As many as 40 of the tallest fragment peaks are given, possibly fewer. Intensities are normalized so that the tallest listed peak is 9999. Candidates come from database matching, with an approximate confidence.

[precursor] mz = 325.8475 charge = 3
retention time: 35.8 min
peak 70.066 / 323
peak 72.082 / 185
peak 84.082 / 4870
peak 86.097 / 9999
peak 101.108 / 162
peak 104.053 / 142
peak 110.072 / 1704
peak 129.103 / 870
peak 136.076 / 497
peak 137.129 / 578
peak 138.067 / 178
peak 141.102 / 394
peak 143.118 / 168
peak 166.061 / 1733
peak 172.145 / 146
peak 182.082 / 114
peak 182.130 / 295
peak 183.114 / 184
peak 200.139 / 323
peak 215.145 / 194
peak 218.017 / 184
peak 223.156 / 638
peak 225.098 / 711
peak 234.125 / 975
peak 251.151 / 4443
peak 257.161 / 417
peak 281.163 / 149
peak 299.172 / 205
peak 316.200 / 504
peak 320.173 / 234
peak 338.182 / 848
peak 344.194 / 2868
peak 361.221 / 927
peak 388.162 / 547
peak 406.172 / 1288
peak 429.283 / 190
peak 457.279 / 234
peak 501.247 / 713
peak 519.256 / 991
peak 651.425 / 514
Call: KASGIIHSY
Reliability: 99%
Next best: n/a
Mods: none; Backbone bonds with an ion: 5 of 8; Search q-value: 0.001; Precursor neutral mass: 974.521 Da; Order not shown by the fragments: K1-A2, S3-G4, H7-S8
Marked peaks: 84.082: imm K-NH3, 86.097: imm L/I, 101.108: a1, 110.072: imm H, 136.076: imm Y, 172.145: a2, 182.082: y1, 182.130: b2-H2O, 183.114: b2-NH3, 200.139: b2, 223.156: int. IH-CO, 225.098: int. HS, 251.151: int. IH, 316.200: a4, 320.173: p-NH3 3+, 338.182: int. IHS, 344.194: b4, 388.162: y3-H2O, 406.172: y3, 429.283: a5, 457.279: b5, 501.247: y4-H2O, 519.256: y4

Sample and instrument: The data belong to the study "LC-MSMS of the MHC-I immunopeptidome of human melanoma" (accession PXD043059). The biological material was derived from Homo sapiens. The peptides went into the measurement without being digested by a protease. The spectra were recorded on orbitrap.